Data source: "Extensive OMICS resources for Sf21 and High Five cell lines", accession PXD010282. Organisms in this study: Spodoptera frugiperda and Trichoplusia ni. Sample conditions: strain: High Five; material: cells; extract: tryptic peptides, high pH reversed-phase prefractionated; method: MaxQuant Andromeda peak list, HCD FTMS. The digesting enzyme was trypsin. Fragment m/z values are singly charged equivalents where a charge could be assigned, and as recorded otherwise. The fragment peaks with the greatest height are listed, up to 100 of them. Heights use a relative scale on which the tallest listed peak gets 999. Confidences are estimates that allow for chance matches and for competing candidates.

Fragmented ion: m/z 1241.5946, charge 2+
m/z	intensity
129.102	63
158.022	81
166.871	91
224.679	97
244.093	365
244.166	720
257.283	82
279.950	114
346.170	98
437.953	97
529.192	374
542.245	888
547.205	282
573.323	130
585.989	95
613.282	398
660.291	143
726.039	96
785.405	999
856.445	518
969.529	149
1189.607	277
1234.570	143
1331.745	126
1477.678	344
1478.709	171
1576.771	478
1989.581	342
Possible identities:
* NESSEIFVVC[Carbamidomethyl]QGYIAPDTIDPK | 0.99
Modifications: carbamidomethylation on C10
Elemental formula: C109H168N26O38S
Calculated mass: 2481.1734 Da
Precursor mass error: +0.5 ppm
Matched intensity: 69%
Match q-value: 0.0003
Order not fixed by the main ion series: N1-E2, S3-E5, F7-V8, V9-Q11, G12-Y13, P16-D17, T18-D20, P21-K22
Annotation:
  244.166 y2 +PK
  573.323 y5 +TID
  785.405 y7 +PD
  856.445 y8 +A
  969.529 y9 +I
  1189.607 y11 +GY
  1576.771 y14 +VC[Carbamidomethyl]Q
  244.093 b2 +NE
  547.205 b5 +SSE
  660.291 b6 +I
  129.102 y1-18
  529.192 b5-18
  542.245 PDTID internal